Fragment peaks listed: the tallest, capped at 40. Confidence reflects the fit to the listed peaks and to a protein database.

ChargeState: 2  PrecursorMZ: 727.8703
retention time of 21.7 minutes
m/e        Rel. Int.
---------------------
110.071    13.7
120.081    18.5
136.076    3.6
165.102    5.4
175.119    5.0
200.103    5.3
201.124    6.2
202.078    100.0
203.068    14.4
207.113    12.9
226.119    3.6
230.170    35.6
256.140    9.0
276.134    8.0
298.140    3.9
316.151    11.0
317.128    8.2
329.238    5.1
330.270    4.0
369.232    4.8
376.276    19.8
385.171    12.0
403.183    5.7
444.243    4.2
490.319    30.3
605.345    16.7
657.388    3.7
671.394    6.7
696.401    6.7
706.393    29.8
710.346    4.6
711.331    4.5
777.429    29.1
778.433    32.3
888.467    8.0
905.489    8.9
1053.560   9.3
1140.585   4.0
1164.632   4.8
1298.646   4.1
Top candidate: SDLSFQATDNK(tmt) (secure)
PTMs: a TMT 6/10/11-plex tag on K11; Precursor mass error: +0.6 ppm; Bonds covered: 9 of 10
Marked peaks: 376.28 -> y1+, 490.32 -> y2+, 605.35 -> y3+, 706.39 -> y4+, 777.43 -> y5+, 905.49 -> y6+, 203.07 -> b2+, 316.15 -> b3+, 403.18 -> b4+, 888.47 -> y6-NH3+, 444.24 -> y6-H2O++, 298.14 -> b3-H2O+, 385.17 -> b4-H2O+, 200.10 -> int(QA), 201.12 -> int(LS), 276.13 -> int(FQ), 120.08 -> Imm-F, 230.17 -> whole tag

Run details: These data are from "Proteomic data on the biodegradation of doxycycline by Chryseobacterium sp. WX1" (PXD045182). The specimen is from Chryseobacterium sp. P567. Experimental condition: strain: WX1; material: cells; time: 24 h; medium: doxycycline degradation medium. The digestion used trypsin. Setup: Orbitrap Exploris 480, HCD.